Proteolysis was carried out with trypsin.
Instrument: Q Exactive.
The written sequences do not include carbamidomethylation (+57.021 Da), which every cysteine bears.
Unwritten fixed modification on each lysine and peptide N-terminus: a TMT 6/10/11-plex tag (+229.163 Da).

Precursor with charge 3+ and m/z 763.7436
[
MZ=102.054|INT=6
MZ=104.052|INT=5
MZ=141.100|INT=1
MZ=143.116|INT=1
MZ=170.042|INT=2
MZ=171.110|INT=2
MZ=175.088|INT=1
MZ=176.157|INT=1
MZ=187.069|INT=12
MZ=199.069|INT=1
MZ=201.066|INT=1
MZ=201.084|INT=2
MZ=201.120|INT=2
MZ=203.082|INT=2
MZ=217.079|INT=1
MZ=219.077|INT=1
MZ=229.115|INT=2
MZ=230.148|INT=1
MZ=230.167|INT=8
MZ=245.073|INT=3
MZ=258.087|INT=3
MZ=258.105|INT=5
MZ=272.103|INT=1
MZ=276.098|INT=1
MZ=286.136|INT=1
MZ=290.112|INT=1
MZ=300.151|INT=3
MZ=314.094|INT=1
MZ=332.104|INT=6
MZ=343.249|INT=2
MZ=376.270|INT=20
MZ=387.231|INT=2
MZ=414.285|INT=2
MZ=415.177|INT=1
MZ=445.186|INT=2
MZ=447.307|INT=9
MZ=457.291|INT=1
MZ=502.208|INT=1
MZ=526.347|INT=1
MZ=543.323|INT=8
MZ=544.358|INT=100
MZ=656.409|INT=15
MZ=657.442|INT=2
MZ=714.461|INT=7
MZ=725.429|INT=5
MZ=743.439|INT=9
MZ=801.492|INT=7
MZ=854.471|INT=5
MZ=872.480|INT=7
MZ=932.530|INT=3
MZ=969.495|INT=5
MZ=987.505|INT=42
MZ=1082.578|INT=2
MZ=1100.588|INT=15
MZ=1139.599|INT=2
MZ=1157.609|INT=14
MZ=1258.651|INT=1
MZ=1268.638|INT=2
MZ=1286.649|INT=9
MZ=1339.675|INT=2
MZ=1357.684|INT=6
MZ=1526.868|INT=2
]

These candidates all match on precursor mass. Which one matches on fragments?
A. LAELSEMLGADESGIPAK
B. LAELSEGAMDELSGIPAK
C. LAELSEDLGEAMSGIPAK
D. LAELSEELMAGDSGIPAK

It's C: LAELSEDLGEAMSGIPAK.

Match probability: 0.90
Peak identities: 102.054 (immonium E), 104.052 (immonium M), 143.116 (int. LG-CO), 171.110 (int. LG), 175.088 (int. AM-CO), 187.069 (int. GE), 199.069 (int. SE-H2O), 201.066 (int. MS-H2O), 201.084 (int. AE), 201.120 (int. LS), 203.082 (int. AM), 217.079 (int. SE), 219.077 (int. MS), 229.115 (int. DL), 230.167 (intact tag), 245.073 (int. ED), 258.087 (int. MSG-H2O), 258.105 (int. GEA), 272.103 (int. AMS-H2O), 276.098 (int. MSG), 286.136 (int. DLG), 290.112 (int. AMS), 300.151 (int. LGE), 314.094 (int. SED-H2O), 332.104 (int. SED), 343.249 (b(1)), 376.270 (y(1)), 414.285 (b(2)), 415.177 (int. EDLG), 445.186 (int. LSED), 447.307 (y(2)), 526.347 (y(3)-H2O), 543.323 (b(3)), 544.358 (y(3)), 656.409 (b(4)), 657.442 (y(4)), 714.461 (y(5)), 725.429 (b(5)-H2O), 743.439 (b(5)), 801.492 (y(6)), 854.471 (b(6)-H2O), 872.480 (b(6)), 932.530 (y(7)), 969.495 (b(7)-H2O), 987.505 (b(7)), 1082.578 (b(8)-H2O), 1100.588 (b(8)), 1139.599 (b(9)-H2O), 1157.609 (b(9)), 1258.651 (a(10)), 1268.638 (b(10)-H2O), 1286.649 (b(10)), 1339.675 (b(11)-H2O), 1357.684 (b(11))